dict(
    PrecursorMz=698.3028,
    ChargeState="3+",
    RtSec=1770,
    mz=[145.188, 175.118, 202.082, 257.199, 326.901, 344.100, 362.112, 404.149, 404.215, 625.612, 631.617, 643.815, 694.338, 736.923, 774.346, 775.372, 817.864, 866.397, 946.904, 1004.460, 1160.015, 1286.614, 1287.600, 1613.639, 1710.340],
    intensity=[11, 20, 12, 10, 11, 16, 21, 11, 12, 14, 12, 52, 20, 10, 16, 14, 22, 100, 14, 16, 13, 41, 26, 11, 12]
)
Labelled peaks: y1 +R 175.118; y6 775.372; y11 1286.614; y11(2+) 643.815; y12(2+) +T 694.338; y13(2+) +C[+57.0215] 774.346; y14(2+) +S 817.864; y15(2+) +P 866.397; b2 +NS 202.082; b3 +C[+57.0215] 362.112; b3-H2O 344.100
Rank 1: NSC[+57.0215]PSC[+57.0215]TPGQTQHYKGDR
Probability: 90%
Alternatives: none in contention
Mods: carbamidomethylation on C3 and carbamidomethylation on C6 | Theoretical neutral mass: 2091.8851 Da | Mass error: +0.7 ppm | Matched intensity: 65% | Neutral mass: 2091.887 Da | Peptide ends: one end was not made by the enzyme

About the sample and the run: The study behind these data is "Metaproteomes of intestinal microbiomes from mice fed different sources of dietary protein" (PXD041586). Recorded for this sample: strain: C57BL/6J; material: feces; treatment: 20% casein protein diet. For digestion, trypsin was used. Spectra from Q Exactive HF, fragmentation method HCD.